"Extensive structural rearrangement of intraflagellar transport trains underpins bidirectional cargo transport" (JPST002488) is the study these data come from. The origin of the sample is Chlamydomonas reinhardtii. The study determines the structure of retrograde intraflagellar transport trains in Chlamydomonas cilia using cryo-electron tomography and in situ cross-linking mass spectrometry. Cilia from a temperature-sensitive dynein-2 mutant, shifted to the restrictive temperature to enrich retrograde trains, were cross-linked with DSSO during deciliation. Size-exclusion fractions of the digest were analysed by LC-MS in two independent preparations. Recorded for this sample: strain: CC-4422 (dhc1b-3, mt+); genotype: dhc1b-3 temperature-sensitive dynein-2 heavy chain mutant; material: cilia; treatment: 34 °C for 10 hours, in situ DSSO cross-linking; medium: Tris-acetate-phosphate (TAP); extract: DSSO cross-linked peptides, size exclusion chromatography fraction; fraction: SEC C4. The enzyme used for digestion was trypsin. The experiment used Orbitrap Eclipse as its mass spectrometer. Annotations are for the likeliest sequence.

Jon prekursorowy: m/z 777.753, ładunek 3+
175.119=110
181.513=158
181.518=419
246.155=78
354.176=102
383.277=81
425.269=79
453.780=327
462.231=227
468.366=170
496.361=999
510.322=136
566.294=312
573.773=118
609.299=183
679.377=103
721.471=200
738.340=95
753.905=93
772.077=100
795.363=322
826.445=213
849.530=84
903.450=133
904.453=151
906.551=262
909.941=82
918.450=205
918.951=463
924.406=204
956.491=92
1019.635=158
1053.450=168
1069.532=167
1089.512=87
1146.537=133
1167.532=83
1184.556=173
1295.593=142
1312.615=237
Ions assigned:
m/z 175.119: y1 +R
m/z 566.294: y4 +EVY
m/z 679.377: y5 +I
m/z 826.445: y6 +F
m/z 1069.532: y8 +NE
m/z 1184.556: y9 +D
m/z 1312.615: y10 +Q
m/z 918.450: y15^2
m/z 383.277: b3 +RLL
m/z 496.361: b4 +I
m/z 721.471: b6 +PQ
m/z 849.530: b7 +Q
m/z 425.269: b7^2
m/z 906.551: b8 +G
m/z 453.780: b8^2
m/z 1019.635: b9 +I
m/z 510.322: b9^2
m/z 1167.532: y9-NH3
m/z 1295.593: y10-NH3
m/z 909.941: y15-NH3^2
m/z 468.366: a4
m/z 772.077: prec-NH3^3
m/z 354.176: PQQ internal
Interpretation: RLLIPQQGIQDNEFIEVYR
Confidence in the match: high
Modified residues: none; Chemical formula: C105H167N29O31; Theoretical neutral mass: 2330.2383 Da; Matched intensity: 59%; Bonds covered: 12 of 18; From protein: Nudix hydrolase domain-containing protein (CHLRE_08g381800v5, A0A2K3DI36); Residues: 126-144; Residues the ladder does not order: R1-L3, P5-Q6, N12-E13, E16-Y18